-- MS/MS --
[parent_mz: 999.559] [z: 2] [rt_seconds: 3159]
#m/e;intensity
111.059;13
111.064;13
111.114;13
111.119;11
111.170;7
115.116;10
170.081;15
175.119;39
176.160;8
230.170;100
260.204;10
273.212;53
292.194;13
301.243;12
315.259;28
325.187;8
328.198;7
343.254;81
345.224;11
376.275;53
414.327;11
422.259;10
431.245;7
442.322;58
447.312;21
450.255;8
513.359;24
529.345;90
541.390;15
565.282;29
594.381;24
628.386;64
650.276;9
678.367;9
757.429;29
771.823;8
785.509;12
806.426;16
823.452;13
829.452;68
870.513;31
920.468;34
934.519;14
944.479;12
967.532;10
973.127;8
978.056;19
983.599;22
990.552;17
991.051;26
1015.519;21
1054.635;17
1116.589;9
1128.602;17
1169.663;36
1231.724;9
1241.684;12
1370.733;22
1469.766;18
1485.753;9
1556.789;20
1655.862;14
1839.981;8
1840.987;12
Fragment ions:
m/z 175.119: y_1
m/z 345.224: y_3
m/z 529.345: y_5
m/z 829.452: y_8
m/z 944.479: y_9
m/z 1015.519: y_10
m/z 1128.602: y_11
m/z 1241.684: y_12
m/z 1370.733: y_13
m/z 1485.753: y_14
m/z 1556.789: y_15
m/z 1655.862: y_16
m/z 343.254: b_1
m/z 442.322: b_2
m/z 513.359: b_3
m/z 628.386: b_4
m/z 757.429: b_5
m/z 870.513: b_6
m/z 983.599: b_7
m/z 1054.635: b_8
m/z 1169.663: b_9
m/z 1469.766: b_12
m/z 328.198: y_3-NH3
m/z 315.259: a_1
m/z 414.327: a_2
m/z 990.552: precursor-H2O 2+
m/z 991.051: precursor-NH3 2+
m/z 230.170: whole tag
Leading candidate: [+229.1629]-LVADELLADQGN[+0.9840]ALGIR
Confidence: very strong
Mods: a TMT 6/10/11-plex tag on the N-terminus and deamidation on N12 | Monoisotopic mass: 1997.0996 Da | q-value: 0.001 | Source protein: Periplasmic chaperone PpiD (DQK91_00200, A0A6P1ZM27)

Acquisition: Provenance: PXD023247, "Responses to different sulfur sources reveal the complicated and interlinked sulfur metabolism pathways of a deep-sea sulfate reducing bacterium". Sample organism: Oceanidesulfovibrio marinus. The sample: run type: fraction series; strain: CS1; material: cells. Proteolytic enzyme: trypsin. Measured on Q Exactive Plus (HCD).